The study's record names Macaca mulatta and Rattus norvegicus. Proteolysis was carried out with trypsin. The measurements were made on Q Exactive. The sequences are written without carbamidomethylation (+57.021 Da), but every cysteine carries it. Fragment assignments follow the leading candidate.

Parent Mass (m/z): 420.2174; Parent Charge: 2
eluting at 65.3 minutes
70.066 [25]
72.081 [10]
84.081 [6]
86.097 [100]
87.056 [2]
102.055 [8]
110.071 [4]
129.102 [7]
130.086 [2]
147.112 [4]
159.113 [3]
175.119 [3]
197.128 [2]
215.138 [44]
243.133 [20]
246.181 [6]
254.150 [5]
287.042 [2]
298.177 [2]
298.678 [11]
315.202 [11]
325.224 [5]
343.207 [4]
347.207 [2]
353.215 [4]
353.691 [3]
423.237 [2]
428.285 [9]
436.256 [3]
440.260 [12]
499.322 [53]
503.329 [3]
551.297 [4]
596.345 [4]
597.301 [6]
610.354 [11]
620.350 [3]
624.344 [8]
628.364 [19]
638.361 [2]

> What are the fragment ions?
| m/z | ion |
|---|---|
| 72.08 | imm(V) |
| 84.08 | imm(K-NH3) |
| 86.10 | imm(L/I) |
| 102.06 | imm(E) |
| 129.10 | y1-H2O |
| 130.09 | y1-NH3 |
| 147.11 | y1 |
| 215.14 | a2 |
| 243.13 | b2 |
| 246.18 | y2 |
| 315.20 | y3-H3PO4 |
| 428.29 | y4-H3PO4 |
| 499.32 | y5-H3PO4 |
| 597.30 | y5 |
| 628.36 | y6-H3PO4 |

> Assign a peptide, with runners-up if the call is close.
LEALS(+79.97)VK, 0.99